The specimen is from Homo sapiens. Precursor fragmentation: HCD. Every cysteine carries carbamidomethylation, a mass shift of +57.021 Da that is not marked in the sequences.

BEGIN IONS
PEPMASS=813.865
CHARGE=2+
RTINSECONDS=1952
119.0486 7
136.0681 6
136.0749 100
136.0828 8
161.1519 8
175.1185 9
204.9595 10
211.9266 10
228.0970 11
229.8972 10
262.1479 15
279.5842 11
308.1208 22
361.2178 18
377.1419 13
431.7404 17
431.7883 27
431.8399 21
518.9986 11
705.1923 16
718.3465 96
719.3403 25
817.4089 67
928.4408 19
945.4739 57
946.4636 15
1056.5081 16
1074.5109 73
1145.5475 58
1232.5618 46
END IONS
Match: SGYSSAEQVNQDVSR
Conf.: 0.99
Other possibilities: none
Elemental formula: C65H103N21O28
Calculated mass: 1625.7281 Da
Matched intensity: 74%
From protein: Protein FAM219B (FAM219B, Q5XKK7)
Protein positions: 137-151
Measured neutral mass: 1625.715 Da
Order not fixed by the main ion series: S1-Y3, N10-D12
Peak assignments:
Y immonium: 136.0749
y1: 175.1185
y2: 262.1479
b3: 308.1208
y3: 361.2178
b4-18: 377.1419
y6: 718.3465
y7: 817.4089
y8-17: 928.4408
y8: 945.4739
y9-18: 1056.5081
y9: 1074.5109
y10: 1145.5475
y11: 1232.5618